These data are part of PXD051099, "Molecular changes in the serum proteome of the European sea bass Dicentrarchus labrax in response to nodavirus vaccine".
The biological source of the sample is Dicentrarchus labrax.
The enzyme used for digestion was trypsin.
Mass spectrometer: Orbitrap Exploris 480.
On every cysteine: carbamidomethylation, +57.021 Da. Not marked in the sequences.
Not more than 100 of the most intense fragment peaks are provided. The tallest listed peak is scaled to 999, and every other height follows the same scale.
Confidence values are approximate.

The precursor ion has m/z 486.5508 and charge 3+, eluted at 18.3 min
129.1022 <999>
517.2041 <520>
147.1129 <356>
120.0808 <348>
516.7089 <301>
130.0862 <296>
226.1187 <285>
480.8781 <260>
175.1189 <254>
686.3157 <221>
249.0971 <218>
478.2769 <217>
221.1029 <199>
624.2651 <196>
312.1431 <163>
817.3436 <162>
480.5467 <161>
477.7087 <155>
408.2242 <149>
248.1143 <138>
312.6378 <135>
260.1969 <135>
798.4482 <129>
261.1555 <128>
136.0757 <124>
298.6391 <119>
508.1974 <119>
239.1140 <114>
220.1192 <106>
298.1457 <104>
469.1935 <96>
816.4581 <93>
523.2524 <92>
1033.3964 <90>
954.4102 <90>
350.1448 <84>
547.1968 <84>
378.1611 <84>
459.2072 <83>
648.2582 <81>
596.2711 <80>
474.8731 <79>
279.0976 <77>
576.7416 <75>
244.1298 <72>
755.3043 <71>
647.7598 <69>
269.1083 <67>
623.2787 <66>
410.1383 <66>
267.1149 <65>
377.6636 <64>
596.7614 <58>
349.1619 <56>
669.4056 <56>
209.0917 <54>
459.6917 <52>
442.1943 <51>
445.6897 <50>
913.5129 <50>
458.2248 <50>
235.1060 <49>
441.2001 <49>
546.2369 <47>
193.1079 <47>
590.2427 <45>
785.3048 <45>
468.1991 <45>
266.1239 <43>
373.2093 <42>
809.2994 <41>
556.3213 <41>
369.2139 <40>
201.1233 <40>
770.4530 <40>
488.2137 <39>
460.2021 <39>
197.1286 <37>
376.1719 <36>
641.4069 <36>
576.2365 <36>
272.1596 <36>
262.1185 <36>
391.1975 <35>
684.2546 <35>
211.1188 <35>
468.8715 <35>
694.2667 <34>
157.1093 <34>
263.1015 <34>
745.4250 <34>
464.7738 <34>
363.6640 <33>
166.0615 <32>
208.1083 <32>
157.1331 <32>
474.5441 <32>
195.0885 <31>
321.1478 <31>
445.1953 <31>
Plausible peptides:
1. QHTHHMYDFNK [99%]
Mass error: -0.0 ppm | Matched intensity: 69% | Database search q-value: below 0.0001 | Taxon: Dicentrarchus labrax
Fragment annotation: 120.0808 = immonium F, 129.1022 = y1-H2O+, 130.0862 = y1-NH3+, 136.0757 = immonium Y, 147.1129 = y1+, 211.1188 = internal HT-CO, 221.1029 = internal HT-H2O, 235.1060 = internal DF-CO, 239.1140 = internal HT, 244.1298 = y2-NH3+, 248.1143 = b2-H2O+, 249.0971 = b2-NH3+, 261.1555 = y2+, 262.1185 = internal FN, 263.1015 = internal DF, 266.1239 = b2+, 269.1083 = internal HM, 279.0976 = internal YD, 312.1431 = b5-H2O++, 312.6378 = b5-NH3++, 321.1478 = b5++, 349.1619 = b3-H2O+, 350.1448 = b3-NH3+, 376.1719 = internal HTH, 377.6636 = b6-H2O++, 378.1611 = b6-NH3++, 391.1975 = y3-NH3+, 408.2242 = y3+, 410.1383 = internal MYD, 459.6917 = b7-NH3++, 468.1991 = b7++, 469.1935 = y7-NH3++, 477.7087 = y7++, 480.5467 = precursor-H2O+++, 480.8781 = precursor-NH3+++, 516.7089 = b8-H2O++, 517.2041 = b8-NH3++, 523.2524 = y4+, 546.2369 = y8++, 547.1968 = internal HMYD, 590.2427 = b9-H2O++, 596.7614 = y9++, 623.2787 = b5-H2O+, 624.2651 = b5-NH3+, 647.7598 = b10-NH3++, 648.2582 = b10-NH3++ isotope, 686.3157 = y5+, 755.3043 = b6-NH3+, 817.3436 = y6+, 954.4102 = y7+, 1033.3964 = b8-NH3+
Probably co-isolated: RAIGGTIER [z=2] - 175.1189 = y1+, 556.3213 = b6+, 669.4056 = b7+, 798.4482 = b8+, 816.4581 = y8+